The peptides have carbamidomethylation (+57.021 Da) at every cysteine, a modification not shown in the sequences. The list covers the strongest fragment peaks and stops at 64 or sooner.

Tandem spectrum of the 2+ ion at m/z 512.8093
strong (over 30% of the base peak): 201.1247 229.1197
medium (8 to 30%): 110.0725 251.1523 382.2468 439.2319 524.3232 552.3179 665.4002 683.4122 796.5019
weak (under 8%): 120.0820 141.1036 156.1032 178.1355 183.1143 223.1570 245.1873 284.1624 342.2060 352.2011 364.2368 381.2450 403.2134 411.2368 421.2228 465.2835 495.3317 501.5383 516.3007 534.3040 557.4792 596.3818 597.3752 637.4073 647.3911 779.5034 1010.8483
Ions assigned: 245.1873 y2 +LL, 382.2468 y3 +H, 495.3317 y4 +L, 596.3818 y5 +T, 683.4122 y6 +S, 796.5019 y7 +L, 229.1197 b2 +DL, 342.2060 b3 +L, 364.2368 y3-H2O, 665.4002 y6-H2O, 201.1247 a2, 223.1570 int(LH-CO), 251.1523 int(LH), 352.2011 int(TLH), 439.2319 int(STLH), 465.2835 int(TLHL), 110.0725 immonium H
Top hit: DLLSTLHLL
ID confidence: 0.99
Elemental formula: C47H81N11O14
Protein's organism: Homo sapiens
Stretches of unproven order: D1-L2

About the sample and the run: The specimen is from Homo sapiens. The fragments were produced by HCD.